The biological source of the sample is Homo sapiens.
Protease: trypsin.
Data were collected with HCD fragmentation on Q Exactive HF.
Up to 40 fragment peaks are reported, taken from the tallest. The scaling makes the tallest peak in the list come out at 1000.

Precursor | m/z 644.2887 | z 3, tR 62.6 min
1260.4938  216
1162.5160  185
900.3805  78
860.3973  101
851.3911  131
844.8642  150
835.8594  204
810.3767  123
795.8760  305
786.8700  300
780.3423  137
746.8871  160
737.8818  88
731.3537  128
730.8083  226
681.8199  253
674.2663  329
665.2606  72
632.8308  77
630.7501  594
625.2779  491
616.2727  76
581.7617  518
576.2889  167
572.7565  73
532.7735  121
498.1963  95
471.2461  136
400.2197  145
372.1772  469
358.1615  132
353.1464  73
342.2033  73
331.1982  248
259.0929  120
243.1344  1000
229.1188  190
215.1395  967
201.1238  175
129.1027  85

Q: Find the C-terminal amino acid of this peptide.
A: Lysine, written K.

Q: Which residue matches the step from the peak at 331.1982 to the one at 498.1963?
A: The observed gap, 166.9981, agrees with the residue mass of serine (S) with phosphorylation, 166.9984.

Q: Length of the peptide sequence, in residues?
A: The peptide has 17 residues.

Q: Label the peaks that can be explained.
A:
y1-H2O 129.1027
internal LS 201.1238
a2 215.1395
internal EV 229.1188
b2 243.1344
internal EE 259.0929
y3 331.1982
internal EVL 342.2033
internal EEV 358.1615
b3 372.1772
y4-H3PO4 400.2197
b4 471.2461
y4 498.1963
y11-H3PO4++ 581.7617
y12-H3PO4++ 625.2779
y11++ 630.7501
y12-H2O++ 665.2606
y12++ 674.2663
y13-H3PO4++ 681.8199
y13++ 730.8083
y14-H3PO4++ 731.3537
y14++ 780.3423
y15-H3PO4++ 795.8760
y7 810.3767
y15-H2O++ 835.8594
y15++ 844.8642
y16-H3PO4++ 860.3973
y16-H2O++ 900.3805
y11-H3PO4 1162.5160
y11 1260.4938

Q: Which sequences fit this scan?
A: IEEVLSPEGS[+79.9663]PSKS[+79.9663]PSK (probable)